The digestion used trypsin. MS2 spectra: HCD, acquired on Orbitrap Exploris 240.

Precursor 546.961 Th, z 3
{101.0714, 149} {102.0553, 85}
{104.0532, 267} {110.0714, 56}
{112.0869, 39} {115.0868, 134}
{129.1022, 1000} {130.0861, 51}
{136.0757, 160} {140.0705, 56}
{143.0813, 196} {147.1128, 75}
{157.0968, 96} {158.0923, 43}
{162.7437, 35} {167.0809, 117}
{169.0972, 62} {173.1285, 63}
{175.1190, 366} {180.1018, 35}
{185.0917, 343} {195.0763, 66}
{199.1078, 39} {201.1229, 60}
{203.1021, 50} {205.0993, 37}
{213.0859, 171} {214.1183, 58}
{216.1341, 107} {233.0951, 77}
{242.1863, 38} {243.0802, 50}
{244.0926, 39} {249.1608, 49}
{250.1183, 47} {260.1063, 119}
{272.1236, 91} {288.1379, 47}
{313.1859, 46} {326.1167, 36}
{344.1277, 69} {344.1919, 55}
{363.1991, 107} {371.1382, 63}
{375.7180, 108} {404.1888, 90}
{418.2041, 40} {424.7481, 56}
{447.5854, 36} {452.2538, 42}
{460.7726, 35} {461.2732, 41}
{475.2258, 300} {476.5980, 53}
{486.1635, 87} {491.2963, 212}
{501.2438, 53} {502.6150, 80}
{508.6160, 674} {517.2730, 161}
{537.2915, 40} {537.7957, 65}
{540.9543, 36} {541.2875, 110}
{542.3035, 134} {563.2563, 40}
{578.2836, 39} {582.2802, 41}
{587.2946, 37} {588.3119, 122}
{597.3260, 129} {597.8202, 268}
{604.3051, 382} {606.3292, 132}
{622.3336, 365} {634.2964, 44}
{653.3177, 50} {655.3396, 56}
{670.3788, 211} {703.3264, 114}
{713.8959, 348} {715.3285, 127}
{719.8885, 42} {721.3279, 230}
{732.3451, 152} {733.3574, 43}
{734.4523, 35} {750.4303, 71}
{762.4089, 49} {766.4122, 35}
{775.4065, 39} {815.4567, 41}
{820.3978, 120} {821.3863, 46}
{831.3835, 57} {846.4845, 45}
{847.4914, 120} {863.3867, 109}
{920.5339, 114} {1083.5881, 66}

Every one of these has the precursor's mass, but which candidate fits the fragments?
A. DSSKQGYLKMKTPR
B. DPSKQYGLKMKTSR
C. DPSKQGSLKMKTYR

B. Looking at matched b and y ions, we get 2 for A, 14 for B and 8 for C.

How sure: 0.99
What each peak is: 101.0714 is imm Q, 104.0532 is imm M, 112.0869 is imm R-NH3, 136.0757 is imm Y, 158.0923 is y1-NH3, 175.1190 is y1, 185.0917 is a2, 195.0763 is b2-H2O, 213.0859 is b2, 272.1236 is a3, 313.1859 is int PSK, 344.1919 is int SKQ, 363.1991 is y3, 375.7180 is y6²⁺, 452.2538 is y8-NH3²⁺, 460.7726 is y8²⁺, 461.2732 is y8²⁺ isotope, 491.2963 is y4, 508.6160 is y13³⁺, 540.9543 is precursor-H2O³⁺, 541.2875 is precursor-NH3³⁺, 542.3035 is y9²⁺, 597.3260 is y10-H2O²⁺, 597.8202 is y10-NH3²⁺, 604.3051 is int PSKQY, 606.3292 is y10²⁺, 622.3336 is y5, 670.3788 is y11²⁺, 713.8959 is y12²⁺, 750.4303 is y6, 846.4845 is y7-NH3, 920.5339 is y8, 1083.5881 is y9